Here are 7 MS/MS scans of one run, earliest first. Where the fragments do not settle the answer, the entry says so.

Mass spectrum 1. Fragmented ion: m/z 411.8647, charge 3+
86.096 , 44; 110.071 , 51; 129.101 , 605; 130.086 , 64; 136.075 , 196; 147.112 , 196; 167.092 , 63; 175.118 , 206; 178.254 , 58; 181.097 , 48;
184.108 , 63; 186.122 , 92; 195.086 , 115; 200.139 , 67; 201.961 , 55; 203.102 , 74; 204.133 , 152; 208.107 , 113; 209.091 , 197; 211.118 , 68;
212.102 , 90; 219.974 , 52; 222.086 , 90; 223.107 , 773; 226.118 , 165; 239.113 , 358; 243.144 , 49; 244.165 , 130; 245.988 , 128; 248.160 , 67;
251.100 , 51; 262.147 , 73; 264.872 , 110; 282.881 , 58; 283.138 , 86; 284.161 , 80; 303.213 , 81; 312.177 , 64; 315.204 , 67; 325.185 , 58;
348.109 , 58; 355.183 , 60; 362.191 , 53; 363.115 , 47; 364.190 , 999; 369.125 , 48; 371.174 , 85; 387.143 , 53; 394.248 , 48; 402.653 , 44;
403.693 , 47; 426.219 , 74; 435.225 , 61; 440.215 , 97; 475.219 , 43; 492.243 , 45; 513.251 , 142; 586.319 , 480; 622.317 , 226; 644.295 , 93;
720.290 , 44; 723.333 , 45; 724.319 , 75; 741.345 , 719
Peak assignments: y_1 = 175.118 | y_2 = 312.177 | y_3 = 426.219 | y_4 = 513.251 | y_5 = 644.295 | y_6 = 741.345 | y_6++ = 371.174 | y_7++ = 435.225 | y_8++ = 492.243 | b_2 = 251.100 | y_6-H2O = 723.333 | y_6-NH3 = 724.319 | a_2 = 223.107 | imm H = 110.071 | imm Y = 136.075
First choice: SYNKPMSNHR - confident, 99%
Chemical formula: C51H80N18O16S
Intensity explained: 30%

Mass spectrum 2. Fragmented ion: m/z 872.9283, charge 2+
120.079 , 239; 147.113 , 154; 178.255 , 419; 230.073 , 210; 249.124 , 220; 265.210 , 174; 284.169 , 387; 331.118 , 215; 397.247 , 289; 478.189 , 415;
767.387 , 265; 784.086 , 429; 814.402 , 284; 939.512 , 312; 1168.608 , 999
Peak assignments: y_1 = 147.113 | y_2 = 284.169 | y_8 = 939.512 | y_10 = 1168.608 | b_2 = 249.124 | b_4 = 478.189 | imm F = 120.079
First choice: FTNDVNDDSLNIIHK - probable, 90%
Chemical formula: C75H117N21O27
Intensity explained: 54%

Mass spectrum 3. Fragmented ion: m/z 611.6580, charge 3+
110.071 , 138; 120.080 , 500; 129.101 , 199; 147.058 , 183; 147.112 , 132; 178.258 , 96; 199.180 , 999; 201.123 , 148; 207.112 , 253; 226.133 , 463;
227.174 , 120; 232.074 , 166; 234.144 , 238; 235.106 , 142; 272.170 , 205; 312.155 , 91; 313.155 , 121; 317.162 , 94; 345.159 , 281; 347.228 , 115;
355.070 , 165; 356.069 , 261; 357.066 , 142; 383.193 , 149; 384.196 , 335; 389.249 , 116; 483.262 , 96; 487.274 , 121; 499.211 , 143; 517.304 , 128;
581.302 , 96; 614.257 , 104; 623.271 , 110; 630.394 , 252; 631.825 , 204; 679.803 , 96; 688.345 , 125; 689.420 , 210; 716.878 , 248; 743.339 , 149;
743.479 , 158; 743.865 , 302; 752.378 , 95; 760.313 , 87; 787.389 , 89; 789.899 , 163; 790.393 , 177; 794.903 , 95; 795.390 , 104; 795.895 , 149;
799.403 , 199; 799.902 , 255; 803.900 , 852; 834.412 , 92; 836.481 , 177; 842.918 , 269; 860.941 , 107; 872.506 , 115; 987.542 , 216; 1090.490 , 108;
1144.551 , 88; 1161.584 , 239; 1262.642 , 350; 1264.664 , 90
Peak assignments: y_1 = 147.112 | y_3 = 389.249 | y_4 = 517.304 | y_5 = 630.394 | y_6 = 743.479 | y_7 = 872.506 | y_8 = 987.542 | y_9 = 1161.584 | y_9++ = 581.302 | y_10 = 1262.642 | y_10++ = 631.825 | y_12++ = 716.878 | y_13++ = 803.900 | b_2 = 227.174 | b_9 = 1090.490 | y_1-H2O = 129.101 | y_9-NH3 = 1144.551 | y_13-H2O++ = 794.903 | y_13-NH3++ = 795.390 | a_2 = 199.180 | int IC[+71.0371]G = 345.159 | y_13-NH3++ 13C = 795.895
First choice: LIC[+71.0371]GITC[+71.0371]DELLQNKK - probable, 90%

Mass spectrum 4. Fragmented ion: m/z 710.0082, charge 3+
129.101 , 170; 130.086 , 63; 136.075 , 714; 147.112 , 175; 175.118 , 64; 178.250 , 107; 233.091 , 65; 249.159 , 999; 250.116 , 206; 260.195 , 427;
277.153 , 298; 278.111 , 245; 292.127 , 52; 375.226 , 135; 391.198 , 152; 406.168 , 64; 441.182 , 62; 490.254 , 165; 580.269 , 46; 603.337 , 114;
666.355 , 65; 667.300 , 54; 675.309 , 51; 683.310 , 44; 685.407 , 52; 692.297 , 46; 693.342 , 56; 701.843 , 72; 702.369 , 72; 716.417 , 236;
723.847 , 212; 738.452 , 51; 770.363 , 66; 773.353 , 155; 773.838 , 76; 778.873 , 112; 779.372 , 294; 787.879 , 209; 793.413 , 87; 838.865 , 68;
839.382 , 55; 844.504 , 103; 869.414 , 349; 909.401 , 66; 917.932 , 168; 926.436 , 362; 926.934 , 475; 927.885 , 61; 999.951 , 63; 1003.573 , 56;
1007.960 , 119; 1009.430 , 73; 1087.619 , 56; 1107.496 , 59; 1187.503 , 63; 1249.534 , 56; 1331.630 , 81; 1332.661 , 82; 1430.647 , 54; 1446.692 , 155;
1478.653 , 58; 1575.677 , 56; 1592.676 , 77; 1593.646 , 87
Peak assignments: y_1 = 147.112 | y_2 = 260.195 | y_3 = 375.226 | y_4 = 490.254 | y_5 = 603.337 | y_6 = 716.417 | y_7 = 844.504 | y_9 = 1087.619 | y_12 = 1446.692 | y_12++ = 723.847 | y_13++ = 787.879 | y_14++ = 869.414 | y_15++ = 926.436 | y_16++ = 1007.960 | b_2 = 277.153 | b_3 = 391.198 | y_1-H2O = 129.101 | y_1-NH3 = 130.086 | y_13-H2O++ = 778.873 | y_13-NH3++ = 779.372 | y_15-NH3++ = 917.932 | a_2 = 249.159 | int YN-CO = 250.116 | int YN = 278.111 | int YQ = 292.127 | int NYQ = 406.168 | imm Y = 136.075 | y_15++ 13C = 926.934
First choice: LYNYQDDENEKLIDDLK - confident, 99%
Chemical formula: C93H142N22O35
Intensity explained: 74%

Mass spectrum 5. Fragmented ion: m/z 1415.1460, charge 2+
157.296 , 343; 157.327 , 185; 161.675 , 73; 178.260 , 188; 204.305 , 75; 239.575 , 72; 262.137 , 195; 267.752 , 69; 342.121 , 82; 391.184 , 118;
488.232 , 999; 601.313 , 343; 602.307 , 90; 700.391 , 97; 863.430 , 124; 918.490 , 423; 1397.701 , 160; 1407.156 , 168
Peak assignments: y_2 = 262.137 | y_3 = 391.184 | y_4 = 488.232 | y_5 = 601.313 | y_6 = 700.391 | y_7 = 863.430
First choice: DKEFSDDLDDDDSKDIIYVLPEDK - possible, 60%

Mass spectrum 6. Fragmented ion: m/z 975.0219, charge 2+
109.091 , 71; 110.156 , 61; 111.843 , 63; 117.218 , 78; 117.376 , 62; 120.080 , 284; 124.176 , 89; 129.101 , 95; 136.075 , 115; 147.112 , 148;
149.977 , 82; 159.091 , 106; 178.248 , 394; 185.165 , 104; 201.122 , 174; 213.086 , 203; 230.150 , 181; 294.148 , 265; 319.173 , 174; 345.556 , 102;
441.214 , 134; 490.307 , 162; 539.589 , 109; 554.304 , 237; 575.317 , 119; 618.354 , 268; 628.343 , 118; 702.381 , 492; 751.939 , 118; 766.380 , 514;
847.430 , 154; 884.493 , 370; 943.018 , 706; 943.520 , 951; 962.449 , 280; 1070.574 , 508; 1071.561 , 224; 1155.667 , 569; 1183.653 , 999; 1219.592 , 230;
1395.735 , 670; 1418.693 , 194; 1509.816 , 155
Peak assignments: y_1 = 147.112 | y_2 = 294.148 | y_3 = 441.214 | y_4 = 554.304 | y_6 = 766.380 | b_8 = 884.493 | b_9 = 1070.574 | b_10 = 1183.653 | b_12 = 1395.735 | y_1-H2O = 129.101 | y_2-CH4SO = 230.150 | y_6-CH4SO = 702.381 | a_10 = 1155.667 | precursor-CH4SO++ = 943.018 | imm F = 120.080 | imm W = 159.091 | precursor-CH4SO++ 13C = 943.520
First choice: ARDLFPALWIPDLFM[Oxidation]K - probable, 90%
Chemical formula: C94H141N21O22S
Intensity explained: 65%

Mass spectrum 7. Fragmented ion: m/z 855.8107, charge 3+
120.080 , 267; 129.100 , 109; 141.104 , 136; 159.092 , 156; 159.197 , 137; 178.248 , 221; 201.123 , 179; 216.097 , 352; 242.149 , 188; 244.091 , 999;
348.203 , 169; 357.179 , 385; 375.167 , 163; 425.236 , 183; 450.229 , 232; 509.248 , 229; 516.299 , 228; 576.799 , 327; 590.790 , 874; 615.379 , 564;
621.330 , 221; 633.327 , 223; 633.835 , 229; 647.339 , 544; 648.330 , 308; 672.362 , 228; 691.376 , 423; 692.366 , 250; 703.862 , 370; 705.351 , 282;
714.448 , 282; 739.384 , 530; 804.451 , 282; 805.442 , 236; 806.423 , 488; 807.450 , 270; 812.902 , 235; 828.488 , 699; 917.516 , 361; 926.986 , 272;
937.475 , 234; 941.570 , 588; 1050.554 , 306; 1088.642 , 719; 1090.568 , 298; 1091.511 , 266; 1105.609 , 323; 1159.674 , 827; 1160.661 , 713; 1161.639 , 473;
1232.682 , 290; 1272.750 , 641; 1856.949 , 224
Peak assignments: y_5 = 615.379 | y_6 = 714.448 | y_7 = 828.488 | y_8 = 941.570 | y_9 = 1088.642 | y_10 = 1159.674 | y_11 = 1272.750 | b_2 = 244.091 | b_3 = 357.179 | b_7 = 806.423 | b_9++ = 509.248 | b_10++ = 590.790 | b_11++ = 647.339 | b_12++ = 703.862 | b_13++ = 739.384 | y_1-H2O = 129.100 | a_2 = 216.097 | int LS = 201.123 | int QL = 242.149 | int PNY = 375.167 | imm F = 120.080
First choice: NELSKPHPNYILAFLNVVQQLK - confident, 99%
Chemical formula: C119H189N31O32
Intensity explained: 53%

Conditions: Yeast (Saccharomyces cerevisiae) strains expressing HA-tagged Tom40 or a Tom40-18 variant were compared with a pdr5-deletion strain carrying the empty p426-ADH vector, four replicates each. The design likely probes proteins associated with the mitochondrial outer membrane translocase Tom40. Recorded for this sample: organism: Saccharomyces cerevisiae. Proteolysis was carried out with trypsin. Fragmentation was done with HCD.